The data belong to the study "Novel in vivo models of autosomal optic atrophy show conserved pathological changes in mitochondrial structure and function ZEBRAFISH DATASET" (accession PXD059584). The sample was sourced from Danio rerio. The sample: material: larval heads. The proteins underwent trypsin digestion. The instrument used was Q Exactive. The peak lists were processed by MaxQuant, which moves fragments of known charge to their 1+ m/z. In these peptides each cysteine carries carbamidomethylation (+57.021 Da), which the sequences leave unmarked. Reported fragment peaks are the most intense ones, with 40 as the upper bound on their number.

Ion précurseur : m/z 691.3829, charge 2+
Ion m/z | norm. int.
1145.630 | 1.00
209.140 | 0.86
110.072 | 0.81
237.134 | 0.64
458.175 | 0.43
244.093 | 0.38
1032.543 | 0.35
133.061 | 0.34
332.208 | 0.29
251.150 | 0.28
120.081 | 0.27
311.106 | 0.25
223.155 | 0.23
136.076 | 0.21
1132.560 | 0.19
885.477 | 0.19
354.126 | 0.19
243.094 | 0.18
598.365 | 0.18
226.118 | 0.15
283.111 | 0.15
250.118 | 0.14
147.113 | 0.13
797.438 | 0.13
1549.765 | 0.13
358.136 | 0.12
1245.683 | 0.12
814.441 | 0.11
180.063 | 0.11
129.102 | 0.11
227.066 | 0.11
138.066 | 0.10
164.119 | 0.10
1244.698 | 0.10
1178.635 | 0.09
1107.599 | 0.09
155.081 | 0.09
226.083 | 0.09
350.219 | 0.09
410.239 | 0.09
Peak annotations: y5 598.37 | y7 814.44 | y8 885.48 | y9 1032.54 | y10 1145.63 | y11 1244.70 | b2 237.13 | b3 350.22 | b3-H2O 332.21 | a2 209.14 | immonium H 110.07 | immonium F 120.08
Best hit: HVLFATDLVNPR
Confidence in the match: near certain
Modifications: none
Chemical formula: C63H100N18O17
Calculated mass: 1380.7514 Da
Error: -0.1 ppm
Backbone bonds with an ion: 6 of 11
Protein match: Nidogen-2 isoform X1 (nid2a, A0A8M2BH70)
Protein positions: 1655-1666
Organism: Danio rerio
Measured neutral mass: 1380.751 Da
Order not shown by the fragments: T6-D7, L8-R12